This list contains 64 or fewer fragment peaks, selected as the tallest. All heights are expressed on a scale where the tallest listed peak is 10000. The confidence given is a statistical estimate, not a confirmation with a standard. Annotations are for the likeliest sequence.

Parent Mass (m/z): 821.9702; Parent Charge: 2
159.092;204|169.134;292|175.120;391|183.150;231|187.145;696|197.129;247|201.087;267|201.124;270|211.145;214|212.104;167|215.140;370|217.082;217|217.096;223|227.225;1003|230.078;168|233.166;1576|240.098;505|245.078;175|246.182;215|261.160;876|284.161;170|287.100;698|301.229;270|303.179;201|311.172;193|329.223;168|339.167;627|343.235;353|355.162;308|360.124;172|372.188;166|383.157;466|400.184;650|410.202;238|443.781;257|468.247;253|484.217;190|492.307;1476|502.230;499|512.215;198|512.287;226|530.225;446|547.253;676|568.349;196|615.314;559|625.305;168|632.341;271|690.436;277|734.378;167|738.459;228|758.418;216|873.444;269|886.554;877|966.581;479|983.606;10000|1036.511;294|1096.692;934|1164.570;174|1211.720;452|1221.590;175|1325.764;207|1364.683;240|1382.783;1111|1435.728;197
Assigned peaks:
175.12: y1 +R
690.44: y6
886.55: y8 +PV
443.78: y8^2
983.61: y9 +P
492.31: y9^2
1096.69: y10 +I
1211.72: y11 +D
1325.76: y12 +N
1382.78: y13 +G
261.16: b2 +FL
547.25: b5 +GND
966.58: y9-NH3
530.23: b5-NH3
233.17: a2
169.13: int. PV-CO
183.15: int. IP-CO
197.13: int. PV
211.15: int. IP
230.08: int. ND
287.10: int. GND
400.18: int. LGND
512.29: int. PPVFA
Candidates, best first: {"FLGNDIPPVFAIIAR": "50%", "FLGNDLPPVFAIIAR": "50%"}
The sequence fits with Ile and with Leu.

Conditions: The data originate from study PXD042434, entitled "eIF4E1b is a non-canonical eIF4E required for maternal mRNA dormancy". The biological material was derived from Danio rerio. The proteins had been digested by trypsin. Method used for fragmentation: HCD.